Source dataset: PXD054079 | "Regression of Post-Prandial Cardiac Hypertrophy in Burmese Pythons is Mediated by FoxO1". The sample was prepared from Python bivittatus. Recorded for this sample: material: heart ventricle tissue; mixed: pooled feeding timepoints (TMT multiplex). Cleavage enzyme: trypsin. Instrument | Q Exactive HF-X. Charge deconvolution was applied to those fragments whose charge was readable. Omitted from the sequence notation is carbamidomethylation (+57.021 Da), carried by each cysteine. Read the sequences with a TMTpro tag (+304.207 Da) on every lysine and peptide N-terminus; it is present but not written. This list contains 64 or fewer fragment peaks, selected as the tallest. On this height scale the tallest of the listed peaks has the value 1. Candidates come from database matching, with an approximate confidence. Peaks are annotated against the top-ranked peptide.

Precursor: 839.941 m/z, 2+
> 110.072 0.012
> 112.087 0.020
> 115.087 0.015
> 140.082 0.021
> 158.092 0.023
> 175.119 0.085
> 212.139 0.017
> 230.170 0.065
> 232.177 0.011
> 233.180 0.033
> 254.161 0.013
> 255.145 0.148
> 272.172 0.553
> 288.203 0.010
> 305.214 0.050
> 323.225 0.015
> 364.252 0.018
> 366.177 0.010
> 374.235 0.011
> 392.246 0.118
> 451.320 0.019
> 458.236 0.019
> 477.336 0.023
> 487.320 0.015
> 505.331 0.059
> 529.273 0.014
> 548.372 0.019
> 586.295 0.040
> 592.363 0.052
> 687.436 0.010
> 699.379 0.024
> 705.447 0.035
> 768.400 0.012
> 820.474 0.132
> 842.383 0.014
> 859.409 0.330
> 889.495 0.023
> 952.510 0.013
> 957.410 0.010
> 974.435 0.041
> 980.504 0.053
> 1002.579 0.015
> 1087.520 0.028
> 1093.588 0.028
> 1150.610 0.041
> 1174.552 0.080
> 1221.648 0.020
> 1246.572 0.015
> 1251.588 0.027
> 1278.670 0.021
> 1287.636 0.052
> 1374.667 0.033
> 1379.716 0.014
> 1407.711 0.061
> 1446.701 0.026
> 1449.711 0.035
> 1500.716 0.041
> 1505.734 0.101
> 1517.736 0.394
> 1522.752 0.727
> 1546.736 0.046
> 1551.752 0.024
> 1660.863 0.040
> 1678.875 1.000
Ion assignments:
ion	m/z
immonium R-NH3	112.087
y1-NH3	158.092
y1	175.119
y2-H2O	254.161
y2-NH3	255.145
y2	272.172
intact tag	305.214
a1	364.252
b1	392.246
y4	458.236
a2	477.336
b2-H2O	487.320
b2	505.331
y5	529.273
y6	586.295
b3	592.363
b4-H2O	687.436
y7	699.379
b4	705.447
b5	820.474
y8-NH3	842.383
y8	859.409
a6	952.510
y9-NH3	957.410
y9	974.435
b6	980.504
y10	1087.520
b7	1093.588
b8	1150.610
y11	1174.552
b9	1221.648
b10	1278.670
y12	1287.636
a11	1379.716
b11	1407.711
precursor	1678.875
Leading candidate: SISLDCLGAGEPR
Chance of being right: 99%
Next best: none found
Formula: C64[13C]7H120N18[15N]2O24S
Matched intensity: 64%
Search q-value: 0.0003
Species: Python bivittatus
Observed mass: 1677.867 Da